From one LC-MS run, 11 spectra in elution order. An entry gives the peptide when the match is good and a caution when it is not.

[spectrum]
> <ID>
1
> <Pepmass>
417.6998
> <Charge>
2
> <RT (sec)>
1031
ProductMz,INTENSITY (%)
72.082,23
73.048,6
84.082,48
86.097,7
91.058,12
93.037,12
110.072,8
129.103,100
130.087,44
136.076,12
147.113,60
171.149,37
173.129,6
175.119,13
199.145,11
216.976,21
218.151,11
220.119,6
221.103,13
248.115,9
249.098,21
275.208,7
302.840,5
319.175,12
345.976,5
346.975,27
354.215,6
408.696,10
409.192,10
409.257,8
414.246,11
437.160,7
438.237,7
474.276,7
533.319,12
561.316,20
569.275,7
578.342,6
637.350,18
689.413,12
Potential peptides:
1. QHMGYAK (85%)
2. anything else (15%)
Theoretical neutral mass: 833.3854 Da
Error: -0.4 ppm
Bond coverage: 4 of 6
Neutral mass: 833.385 Da
Labelled peaks: {"K-NH3 immonium": 84.082, "H immonium": 110.072, "y1-H2O": 129.103, "y1-NH3": 130.087, "Y immonium": 136.076, "y1": 147.113, "y2": 218.151, "b2-H2O": 248.115, "b2-NH3": 249.098, "prec-H2O++": 408.696, "prec-NH3++": 409.192, "b4-NH3": 437.160, "y4": 438.237, "y5": 569.275}

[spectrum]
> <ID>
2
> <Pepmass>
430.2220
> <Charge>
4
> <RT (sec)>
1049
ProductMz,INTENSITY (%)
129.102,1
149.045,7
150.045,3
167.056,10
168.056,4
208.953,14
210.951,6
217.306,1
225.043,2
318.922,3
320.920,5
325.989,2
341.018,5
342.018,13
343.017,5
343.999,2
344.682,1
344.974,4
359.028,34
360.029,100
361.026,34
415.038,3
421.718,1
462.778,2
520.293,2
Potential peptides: no reliable match
Neutral mass: 1716.859 Da

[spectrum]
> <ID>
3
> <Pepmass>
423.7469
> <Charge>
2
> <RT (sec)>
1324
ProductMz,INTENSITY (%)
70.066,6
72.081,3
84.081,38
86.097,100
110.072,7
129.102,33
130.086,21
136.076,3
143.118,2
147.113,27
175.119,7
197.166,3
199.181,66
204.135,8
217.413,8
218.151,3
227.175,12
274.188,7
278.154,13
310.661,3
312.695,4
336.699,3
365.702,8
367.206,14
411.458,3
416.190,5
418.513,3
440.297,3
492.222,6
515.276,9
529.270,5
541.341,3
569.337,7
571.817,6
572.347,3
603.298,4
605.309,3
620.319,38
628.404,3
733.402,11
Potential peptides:
1. LIGREMK (70%)
2. anything else (30%)
Neutral mass: 845.479 Da
Labelled peaks: {"K-NH3 immonium": 84.081, "L/I immonium": 86.097, "y1-H2O": 129.102, "y1-NH3": 130.086, "y1": 147.113, "a2": 199.181, "b2": 227.175, "y2": 278.154, "y5++": 310.661, "y6++": 367.206, "b4": 440.297, "a5": 541.341, "b5": 569.337, "y5-NH3": 603.298, "y5": 620.319, "y6": 733.402}

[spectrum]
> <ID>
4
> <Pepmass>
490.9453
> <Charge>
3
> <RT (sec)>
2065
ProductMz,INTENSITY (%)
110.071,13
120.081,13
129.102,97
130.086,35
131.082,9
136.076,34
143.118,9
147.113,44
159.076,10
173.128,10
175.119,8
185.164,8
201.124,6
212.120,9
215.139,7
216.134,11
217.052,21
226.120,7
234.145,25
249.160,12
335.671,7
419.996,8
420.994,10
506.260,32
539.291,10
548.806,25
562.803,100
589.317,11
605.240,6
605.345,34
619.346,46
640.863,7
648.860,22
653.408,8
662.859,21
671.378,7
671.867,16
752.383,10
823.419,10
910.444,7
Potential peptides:
1. GGRENRMPILISK (90%)
Theoretical neutral mass: 1469.8137 Da
Error: +0.3 ppm
Bond coverage: 5 of 12
Neutral mass: 1469.814 Da
Labelled peaks: {"y1-H2O": 129.102, "y1-NH3": 130.086, "y1": 147.113, "int. IS-CO": 173.128, "int. IS": 201.124, "y2-H2O": 216.134, "y2": 234.145, "b6++": 335.671, "b9++": 506.260, "b10++": 562.803, "b11++": 619.346, "b12++": 662.859}

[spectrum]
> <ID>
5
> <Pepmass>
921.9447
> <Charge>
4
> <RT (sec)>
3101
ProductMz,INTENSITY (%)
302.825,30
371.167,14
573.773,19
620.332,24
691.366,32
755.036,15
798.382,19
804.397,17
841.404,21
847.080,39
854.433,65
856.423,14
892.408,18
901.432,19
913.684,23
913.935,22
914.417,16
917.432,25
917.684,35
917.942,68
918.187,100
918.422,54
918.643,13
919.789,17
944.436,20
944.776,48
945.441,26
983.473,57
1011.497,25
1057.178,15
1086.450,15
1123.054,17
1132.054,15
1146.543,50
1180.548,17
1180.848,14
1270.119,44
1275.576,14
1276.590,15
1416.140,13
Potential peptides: no confident match
Neutral mass: 3683.750 Da

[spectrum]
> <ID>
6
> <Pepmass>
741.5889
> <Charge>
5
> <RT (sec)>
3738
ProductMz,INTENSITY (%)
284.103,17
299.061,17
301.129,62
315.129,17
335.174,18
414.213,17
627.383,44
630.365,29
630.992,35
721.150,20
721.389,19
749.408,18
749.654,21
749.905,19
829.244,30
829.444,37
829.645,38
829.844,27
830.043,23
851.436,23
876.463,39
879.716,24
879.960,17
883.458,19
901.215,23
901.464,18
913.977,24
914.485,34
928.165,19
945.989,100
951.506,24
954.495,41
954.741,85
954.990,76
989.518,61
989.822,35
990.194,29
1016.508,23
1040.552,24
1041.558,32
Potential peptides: unidentified
Neutral mass: 3702.908 Da

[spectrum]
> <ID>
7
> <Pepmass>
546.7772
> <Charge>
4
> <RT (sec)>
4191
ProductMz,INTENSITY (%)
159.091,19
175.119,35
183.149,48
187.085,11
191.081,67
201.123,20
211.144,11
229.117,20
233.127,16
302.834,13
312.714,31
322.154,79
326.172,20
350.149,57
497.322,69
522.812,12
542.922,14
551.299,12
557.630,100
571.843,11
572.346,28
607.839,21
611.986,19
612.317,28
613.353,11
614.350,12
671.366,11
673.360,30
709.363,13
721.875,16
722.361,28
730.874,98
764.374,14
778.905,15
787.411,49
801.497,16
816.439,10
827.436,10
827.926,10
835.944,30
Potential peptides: no confident match
Neutral mass: 2183.080 Da

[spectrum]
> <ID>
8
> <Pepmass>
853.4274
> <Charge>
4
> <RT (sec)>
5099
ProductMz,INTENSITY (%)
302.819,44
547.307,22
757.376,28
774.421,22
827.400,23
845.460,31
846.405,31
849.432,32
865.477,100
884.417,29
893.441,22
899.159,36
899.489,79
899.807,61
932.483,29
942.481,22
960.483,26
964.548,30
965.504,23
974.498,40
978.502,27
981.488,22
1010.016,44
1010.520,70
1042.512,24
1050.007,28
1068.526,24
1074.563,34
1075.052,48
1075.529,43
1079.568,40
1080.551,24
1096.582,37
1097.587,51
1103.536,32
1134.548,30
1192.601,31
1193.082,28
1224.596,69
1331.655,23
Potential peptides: not identified
Neutral mass: 3409.680 Da

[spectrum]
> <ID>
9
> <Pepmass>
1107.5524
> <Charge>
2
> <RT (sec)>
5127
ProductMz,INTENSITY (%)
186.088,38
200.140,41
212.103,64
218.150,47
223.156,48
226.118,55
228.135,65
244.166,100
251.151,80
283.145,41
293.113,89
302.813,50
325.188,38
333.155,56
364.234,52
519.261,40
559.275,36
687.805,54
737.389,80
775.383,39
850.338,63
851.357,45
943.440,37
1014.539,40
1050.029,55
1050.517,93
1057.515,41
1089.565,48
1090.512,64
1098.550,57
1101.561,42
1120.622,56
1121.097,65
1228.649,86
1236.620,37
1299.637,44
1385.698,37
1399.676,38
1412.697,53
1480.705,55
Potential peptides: unassigned
Neutral mass: 2213.090 Da

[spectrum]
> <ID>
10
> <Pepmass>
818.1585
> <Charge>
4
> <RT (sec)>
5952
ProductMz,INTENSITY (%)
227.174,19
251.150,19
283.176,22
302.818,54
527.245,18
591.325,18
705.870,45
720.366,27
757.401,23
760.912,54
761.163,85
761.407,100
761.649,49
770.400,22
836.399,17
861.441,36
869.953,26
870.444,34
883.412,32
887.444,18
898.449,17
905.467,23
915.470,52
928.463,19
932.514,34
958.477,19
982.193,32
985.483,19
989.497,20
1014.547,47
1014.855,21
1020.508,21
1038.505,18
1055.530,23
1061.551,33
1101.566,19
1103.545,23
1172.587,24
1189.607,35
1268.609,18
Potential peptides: no peptide assigned
Neutral mass: 3268.605 Da

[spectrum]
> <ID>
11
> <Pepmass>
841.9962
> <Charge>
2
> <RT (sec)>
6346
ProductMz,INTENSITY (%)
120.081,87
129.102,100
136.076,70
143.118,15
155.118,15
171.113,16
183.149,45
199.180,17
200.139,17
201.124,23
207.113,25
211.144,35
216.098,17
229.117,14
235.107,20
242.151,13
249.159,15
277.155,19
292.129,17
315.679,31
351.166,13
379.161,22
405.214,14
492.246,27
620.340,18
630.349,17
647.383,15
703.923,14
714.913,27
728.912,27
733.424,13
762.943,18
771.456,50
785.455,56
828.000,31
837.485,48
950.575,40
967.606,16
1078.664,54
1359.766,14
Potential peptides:
1. LNYTLKGNHRVVLR (55%)
2. anything else (45%)
Neutral mass: 1681.978 Da
Labelled peaks: {"Y immonium": 136.076, "a2": 200.139, "int. NYT": 379.161, "b4": 492.246, "b6": 733.424, "y13++": 785.455, "y8": 950.575, "y9": 1078.664}

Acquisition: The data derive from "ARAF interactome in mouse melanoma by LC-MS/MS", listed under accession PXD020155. This sample is of Mus musculus origin. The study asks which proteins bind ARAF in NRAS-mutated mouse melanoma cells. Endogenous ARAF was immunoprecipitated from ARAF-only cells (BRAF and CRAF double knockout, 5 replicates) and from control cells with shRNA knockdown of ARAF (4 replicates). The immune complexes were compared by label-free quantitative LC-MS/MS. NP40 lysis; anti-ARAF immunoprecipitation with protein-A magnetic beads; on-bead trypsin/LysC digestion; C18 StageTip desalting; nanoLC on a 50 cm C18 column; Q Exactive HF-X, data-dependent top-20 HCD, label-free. Conditions of this sample: strain: NRAS-mutated mouse melanoma cells; material: cultured melanoma cells; medium: HAM F-12 with 10% fetal bovine serum; extract: anti-ARAF immunoprecipitation, on-bead tryptic digest. Protein digestion was performed with trypsin. The measurements used Q Exactive HF-X as the mass spectrometer and HCD for fragmentation.